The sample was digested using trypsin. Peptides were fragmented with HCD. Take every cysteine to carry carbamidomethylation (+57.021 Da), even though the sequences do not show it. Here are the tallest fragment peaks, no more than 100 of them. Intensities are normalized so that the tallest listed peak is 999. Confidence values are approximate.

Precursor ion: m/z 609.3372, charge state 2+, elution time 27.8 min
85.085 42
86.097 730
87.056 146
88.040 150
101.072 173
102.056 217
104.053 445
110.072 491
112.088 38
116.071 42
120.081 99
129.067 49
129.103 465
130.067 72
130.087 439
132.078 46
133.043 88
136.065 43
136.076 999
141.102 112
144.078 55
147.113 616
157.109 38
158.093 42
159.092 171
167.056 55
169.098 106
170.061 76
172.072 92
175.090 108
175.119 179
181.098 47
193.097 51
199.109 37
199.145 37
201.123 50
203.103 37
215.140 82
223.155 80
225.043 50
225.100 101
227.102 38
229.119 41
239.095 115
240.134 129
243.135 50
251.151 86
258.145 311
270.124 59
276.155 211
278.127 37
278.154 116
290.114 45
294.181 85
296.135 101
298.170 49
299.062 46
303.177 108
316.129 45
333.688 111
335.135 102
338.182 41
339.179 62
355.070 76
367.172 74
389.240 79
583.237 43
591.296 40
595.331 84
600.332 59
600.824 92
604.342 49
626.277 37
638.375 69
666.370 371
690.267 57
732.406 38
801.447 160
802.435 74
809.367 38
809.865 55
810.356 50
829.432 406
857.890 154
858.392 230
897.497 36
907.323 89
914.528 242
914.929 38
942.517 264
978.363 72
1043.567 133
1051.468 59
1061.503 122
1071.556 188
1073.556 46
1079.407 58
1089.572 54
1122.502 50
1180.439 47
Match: RPNLNAYLEK (98%)
Mods: none; Chemical formula: C54H88N16O16; Theoretical neutral mass: 1216.6564 Da; Precursor mass error: +2.8 ppm; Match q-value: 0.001; Observed mass: 1216.660 Da; Residues the ladder does not order: R1-N5
Interpreted peaks: 86.10 is immonium L/I; 87.06 is immonium N; 102.06 is immonium E; 112.09 is immonium R-NH3; 129.10 is y(1)-H2O; 130.09 is y(1)-NH3; 136.08 is immonium Y; 147.11 is y(1); 215.14 is internal-LE-CO; 243.14 is internal-LE; 258.15 is y(2)-H2O; 276.16 is y(2); 298.17 is b(5)++; 333.69 is b(6)++; 389.24 is y(3); 595.33 is b(5); 600.33 is precursor-H2O++; 600.82 is precursor-NH3++; 638.38 is a(6); 666.37 is b(6); 829.43 is b(7); 914.53 is a(8); 942.52 is b(8); 1043.57 is a(9); 1071.56 is b(9)